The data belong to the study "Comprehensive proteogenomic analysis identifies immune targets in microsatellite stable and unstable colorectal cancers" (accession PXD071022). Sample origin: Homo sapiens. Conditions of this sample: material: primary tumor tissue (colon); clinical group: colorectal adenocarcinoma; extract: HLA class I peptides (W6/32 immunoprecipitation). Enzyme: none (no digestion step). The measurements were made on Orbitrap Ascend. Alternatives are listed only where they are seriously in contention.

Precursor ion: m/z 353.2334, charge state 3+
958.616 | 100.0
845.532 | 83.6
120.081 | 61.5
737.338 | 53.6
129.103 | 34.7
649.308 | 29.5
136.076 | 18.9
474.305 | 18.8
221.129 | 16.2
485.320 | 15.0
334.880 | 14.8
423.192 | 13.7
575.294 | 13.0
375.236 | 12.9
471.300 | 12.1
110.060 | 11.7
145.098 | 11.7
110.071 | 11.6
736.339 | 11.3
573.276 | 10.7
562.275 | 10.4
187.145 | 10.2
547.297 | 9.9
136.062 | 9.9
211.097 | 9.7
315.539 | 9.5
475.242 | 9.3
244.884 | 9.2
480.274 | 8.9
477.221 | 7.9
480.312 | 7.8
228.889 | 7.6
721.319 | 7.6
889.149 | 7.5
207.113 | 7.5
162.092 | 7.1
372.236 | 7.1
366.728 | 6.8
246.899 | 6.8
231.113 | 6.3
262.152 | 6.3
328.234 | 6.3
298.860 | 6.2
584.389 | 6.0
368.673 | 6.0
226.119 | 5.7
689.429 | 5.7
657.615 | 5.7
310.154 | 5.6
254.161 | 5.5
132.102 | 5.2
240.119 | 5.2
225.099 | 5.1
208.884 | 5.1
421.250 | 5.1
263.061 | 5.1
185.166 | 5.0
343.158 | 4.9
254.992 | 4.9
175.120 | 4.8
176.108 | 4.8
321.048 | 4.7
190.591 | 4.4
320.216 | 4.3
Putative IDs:
1) VLRSKVSRL	0.99
Mass error: +1.5 ppm; Intensity explained: 32%; Cleavages seen: 6 of 8; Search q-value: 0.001; Protein match: Protrudin (ZFYVE27, Q5T4F4); Residues: 326-334; Organism: Homo sapiens; Precursor neutral mass: 1056.678 Da
Marked peaks:
132.10 → y1
375.24 → y3
474.31 → y4
689.43 → y6
845.53 → y7
958.62 → y8
584.39 → b5
471.30 → y8-17^2
185.17 → a2
372.24 → internal RSK
485.32 → internal LRSK
Another precursor seems to contribute: ATFSSSHRY/3 at m/z 352.50, with y3 475.24, y4 562.28, y5 649.31, y6 736.34